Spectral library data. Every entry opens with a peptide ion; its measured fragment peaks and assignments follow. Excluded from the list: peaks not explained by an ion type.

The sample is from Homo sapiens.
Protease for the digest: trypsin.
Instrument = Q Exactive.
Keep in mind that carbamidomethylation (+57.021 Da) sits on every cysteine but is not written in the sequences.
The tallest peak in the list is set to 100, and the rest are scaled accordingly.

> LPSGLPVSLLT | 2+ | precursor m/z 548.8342
120.0656 (2%) y(1), 215.1390 (4%) y(2)-H2O, 233.1488 (4%) y(2), 242.1128 (3%) int(PSG), 266.1494 (3%) int(PVS-H2O), 284.1606 (4%) int(PVS), 327.2011 (7%) a(4), 355.1964 (15%) b(4), 397.2453 (8%) int(LPVS), 415.2524 (1%) y(4)-H2O,
440.2881 (12%) a(5), 468.2809 (31%) b(5), 510.3305 (12%) int(PVSLL), 551.3171 (13%) int(PSGLPV), 565.3315 (5%) b(6), 664.4038 (11%) b(7), 733.4249 (100%) b(8)-H2O, 751.4329 (61%) b(8), 846.5099 (13%) b(9)-H2O, 864.5234 (42%) b(9)
Match probability: 95%

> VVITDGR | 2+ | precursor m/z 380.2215
158.0923 (1%) y(1)-NH3, 171.1492 (11%) a(2), 175.1190 (2%) y(1), 199.1440 (5%) b(2), 232.1404 (20%) y(2), 330.1409 (1%) y(3)-NH3, 347.1672 (3%) y(3), 448.2149 (25%) y(4), 561.2991 (100%) y(5), 660.3664 (19%) y(6)
Match probability: 99%

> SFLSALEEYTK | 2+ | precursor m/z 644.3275
120.0811 (3%) imm(F), 129.1023 (1%) y(1)-H2O, 136.0758 (5%) imm(Y), 207.1127 (15%) a(2), 235.1073 (10%) b(2), 254.1497 (3%) int(LSA-H2O), 272.1605 (1%) int(LSA), 348.1916 (3%) b(3), 411.2243 (4%) y(3), 540.2640 (7%) y(4),
669.3099 (12%) y(5), 782.3899 (19%) y(6), 853.4272 (37%) y(7), 940.4612 (100%) y(8), 1053.5468 (59%) y(9)
Match probability: 99%

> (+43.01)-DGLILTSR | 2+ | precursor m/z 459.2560
159.0403 (2%) b(1), 175.1190 (3%) y(1), 187.1440 (1%) int(LT-CO), 199.1809 (2%) int(LI-CO), 215.1385 (2%) int(LT), 216.0615 (6%) b(2), 227.1751 (2%) int(LI), 245.1245 (2%) y(2)-NH3, 262.1512 (2%) y(2), 301.1513 (7%) a(3),
311.1346 (2%) b(3)-H2O, 329.1456 (12%) b(3), 346.1716 (2%) y(3)-NH3, 363.1987 (12%) y(3), 476.2829 (63%) y(4), 571.3519 (4%) y(5)-H2O, 589.3667 (100%) y(5), 702.4465 (10%) y(6), 759.4738 (13%) y(7)
Match probability: 90%